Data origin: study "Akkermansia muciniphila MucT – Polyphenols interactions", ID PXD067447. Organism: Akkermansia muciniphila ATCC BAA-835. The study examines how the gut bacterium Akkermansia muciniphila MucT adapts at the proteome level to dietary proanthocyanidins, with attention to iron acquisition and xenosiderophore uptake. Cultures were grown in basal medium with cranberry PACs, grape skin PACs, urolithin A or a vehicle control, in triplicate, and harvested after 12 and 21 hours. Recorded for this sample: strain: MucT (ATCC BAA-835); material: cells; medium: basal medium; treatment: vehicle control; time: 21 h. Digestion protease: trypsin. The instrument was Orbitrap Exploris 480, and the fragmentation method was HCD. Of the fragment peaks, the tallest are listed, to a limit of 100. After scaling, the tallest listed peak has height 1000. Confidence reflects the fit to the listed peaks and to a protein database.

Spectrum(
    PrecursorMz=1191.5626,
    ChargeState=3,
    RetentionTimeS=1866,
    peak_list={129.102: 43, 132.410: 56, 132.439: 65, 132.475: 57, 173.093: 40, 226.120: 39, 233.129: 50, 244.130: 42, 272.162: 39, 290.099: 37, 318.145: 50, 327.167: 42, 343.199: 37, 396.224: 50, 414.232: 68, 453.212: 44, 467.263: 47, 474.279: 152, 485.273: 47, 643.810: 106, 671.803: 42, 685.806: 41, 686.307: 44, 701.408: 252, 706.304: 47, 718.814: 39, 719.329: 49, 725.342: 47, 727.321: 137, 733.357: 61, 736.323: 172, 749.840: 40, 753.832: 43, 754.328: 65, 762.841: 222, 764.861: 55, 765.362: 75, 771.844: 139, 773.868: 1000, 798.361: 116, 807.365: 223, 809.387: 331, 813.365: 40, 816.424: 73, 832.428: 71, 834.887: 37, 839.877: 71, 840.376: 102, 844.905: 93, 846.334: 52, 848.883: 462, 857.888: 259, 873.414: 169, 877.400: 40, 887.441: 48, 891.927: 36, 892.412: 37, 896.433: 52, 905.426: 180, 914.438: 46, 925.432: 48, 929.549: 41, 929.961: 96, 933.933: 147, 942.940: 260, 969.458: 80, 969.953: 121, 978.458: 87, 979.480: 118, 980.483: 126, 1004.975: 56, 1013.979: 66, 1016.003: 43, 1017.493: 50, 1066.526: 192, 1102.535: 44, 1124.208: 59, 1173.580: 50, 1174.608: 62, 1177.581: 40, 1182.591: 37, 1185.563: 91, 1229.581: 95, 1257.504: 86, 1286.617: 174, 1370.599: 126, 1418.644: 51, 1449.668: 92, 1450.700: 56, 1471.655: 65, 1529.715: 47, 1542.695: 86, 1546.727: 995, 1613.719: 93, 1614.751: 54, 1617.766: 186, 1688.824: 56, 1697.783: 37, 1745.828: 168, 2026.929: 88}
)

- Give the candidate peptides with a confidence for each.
  * SDSFSYNGRNELTAATLGAAPYGYSYDNIGNRK, probability 0.99

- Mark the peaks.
  y13^2+ 773.87
y13 1546.73
b16-H2O^2+ 848.88
y14^2+ 809.39
b18^2+ 942.94
b16^2+ 857.89
y6 701.41
b15^2+ 807.37
b14-H2O^2+ 762.84
y9 1066.53
y14 1617.77
b17-H2O^2+ 905.43
y11 1286.62
b13^2+ 736.32
y16^2+ 873.41
y16 1745.83
y4 474.28
b18-H2O^2+ 933.93
b14^2+ 771.84
b13-H2O^2+ 727.32
y18^2+ 980.48
b12 1370.60
b19-NH3^2+ 969.95
b15-H2O^2+ 798.36
y11^2+ 643.81
y17^2+ 929.96
y10 1229.58
b15 1613.72
y15^2+ 844.91
y12 1449.67
prec-H2O^3+ 1185.56
b20 2026.93
b19^2+ 978.46
b11 1257.50
b14 1542.70
b19-H2O^2+ 969.46
y13-NH3^2+ 765.36
y7 816.42
b20^2+ 1013.98
b13 1471.66
y31^3+ 1124.21
b20-H2O^2+ 1004.98
y13-H2O^2+ 764.86
int PYG 318.15
y12^2+ 725.34
y13-NH3 1529.72
b17^2+ 914.44
b12^2+ M+1 686.31
y19^2+ 1016.00
y1-H2O 129.10
int TAA 244.13
b12^2+ 685.81
int TA 173.09
int TLG 272.16
int TAA-H2O 226.12
b3 290.10
int ATLG 343.20